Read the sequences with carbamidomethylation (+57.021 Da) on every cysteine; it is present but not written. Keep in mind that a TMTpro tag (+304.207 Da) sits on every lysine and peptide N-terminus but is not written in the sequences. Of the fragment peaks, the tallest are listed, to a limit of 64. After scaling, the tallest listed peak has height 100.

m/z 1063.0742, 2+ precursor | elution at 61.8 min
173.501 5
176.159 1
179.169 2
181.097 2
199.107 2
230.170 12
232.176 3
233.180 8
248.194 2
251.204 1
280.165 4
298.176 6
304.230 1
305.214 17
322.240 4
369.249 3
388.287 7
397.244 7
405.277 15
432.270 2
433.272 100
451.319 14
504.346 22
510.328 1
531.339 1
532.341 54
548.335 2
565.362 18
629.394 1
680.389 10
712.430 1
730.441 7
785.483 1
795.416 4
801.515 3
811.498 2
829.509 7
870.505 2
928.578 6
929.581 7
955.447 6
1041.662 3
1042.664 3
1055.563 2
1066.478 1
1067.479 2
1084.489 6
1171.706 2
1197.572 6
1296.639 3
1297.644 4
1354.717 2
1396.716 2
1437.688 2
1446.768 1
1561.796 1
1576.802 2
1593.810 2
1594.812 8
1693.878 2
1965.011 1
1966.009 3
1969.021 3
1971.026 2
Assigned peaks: 181.097 = internal PT-H2O; 199.107 = internal PT; 280.165 = internal VPT-H2O; 298.176 = internal VPT; 305.214 = cleaved tag; 397.244 = internal VPTV; 405.277 = a1; 433.272 = b1; 451.319 = y1; 504.346 = a2; 510.328 = internal PTVVI; 532.341 = b2; 548.335 = y2-NH3; 565.362 = y2; 629.394 = b3; 680.389 = y3; 712.430 = b4-H2O; 730.441 = b4; 795.416 = y4; 801.515 = a5; 811.498 = b5-H2O; 829.509 = b5; 928.578 = b6; 929.581 = b6 iso1; 955.447 = y5; 1041.662 = b7; 1042.664 = b7 iso1; 1066.478 = y6-H2O; 1084.489 = y6; 1197.572 = y7; 1296.639 = y8; 1297.644 = y8 iso1; 1593.810 = y11
Peptide call: QVPTVVIECDDNK
Posterior probability: 0.99
Modifications: only the fixed ones
Calculated mass: 2124.1382 Da
Share of listed intensity explained: 80%
Cleavages seen: 12 of 12
From protein: Phosphatase and actin regulator 1 (Phactr1, P62024)
Protein positions: 364-376
Species: Rattus norvegicus
Observed mass: 2124.134 Da

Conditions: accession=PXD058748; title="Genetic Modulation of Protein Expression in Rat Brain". The material is from Rattus norvegicus. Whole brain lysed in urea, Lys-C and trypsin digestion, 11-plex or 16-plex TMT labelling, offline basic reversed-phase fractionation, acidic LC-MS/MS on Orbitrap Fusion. The sample: material: whole brain. The enzyme used for digestion was trypsin. Instrument: Orbitrap Fusion (fragmentation by HCD).